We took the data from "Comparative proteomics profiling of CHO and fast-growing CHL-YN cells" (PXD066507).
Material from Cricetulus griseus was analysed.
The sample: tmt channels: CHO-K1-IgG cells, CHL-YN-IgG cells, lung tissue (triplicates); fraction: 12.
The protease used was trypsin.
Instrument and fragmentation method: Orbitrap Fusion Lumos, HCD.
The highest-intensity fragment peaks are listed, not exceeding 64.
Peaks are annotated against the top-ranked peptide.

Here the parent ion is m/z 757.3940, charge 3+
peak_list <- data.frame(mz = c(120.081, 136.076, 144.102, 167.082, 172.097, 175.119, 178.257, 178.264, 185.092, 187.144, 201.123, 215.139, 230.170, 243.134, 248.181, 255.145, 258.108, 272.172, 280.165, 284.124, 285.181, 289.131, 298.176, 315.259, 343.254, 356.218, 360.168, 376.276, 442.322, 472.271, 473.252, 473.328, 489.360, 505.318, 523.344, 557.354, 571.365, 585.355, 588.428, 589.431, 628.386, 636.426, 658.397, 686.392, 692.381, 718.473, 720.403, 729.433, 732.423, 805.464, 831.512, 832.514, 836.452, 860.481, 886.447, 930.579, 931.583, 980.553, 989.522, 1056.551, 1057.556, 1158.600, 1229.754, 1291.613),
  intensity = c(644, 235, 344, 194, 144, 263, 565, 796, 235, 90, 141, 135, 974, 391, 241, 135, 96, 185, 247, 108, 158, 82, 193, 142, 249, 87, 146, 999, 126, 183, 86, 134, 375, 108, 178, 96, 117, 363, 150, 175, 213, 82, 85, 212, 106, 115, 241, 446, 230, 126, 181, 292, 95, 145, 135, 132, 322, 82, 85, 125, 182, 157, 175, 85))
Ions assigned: y1 +R 175.12, y2 +P 272.17, y6 720.40, y8 +FL 980.55, b2 +[TMT6plex]-QN 472.27, b3 +L 585.36, b4 +F 732.42, b5 +Q 860.48, b6 +E 989.52, y2-NH3 255.15, a3 557.35, immonium F 120.08, cleaved tag 230.17
Peptide: [TMT6plex]-QNLFQEADDFLSTFLPR (prob. 99%)
Modifications: a TMT 6/10/11-plex tag on the N-terminus; Theoretical neutral mass: 2269.1582 Da; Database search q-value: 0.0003; Source protein: Proteasome activator complex subunit 2 (Psme2, G3HDE3); Residues: 22-38; Residues whose order the peaks leave open: Q1-N2, A7-D9, F10-L11, S12-L15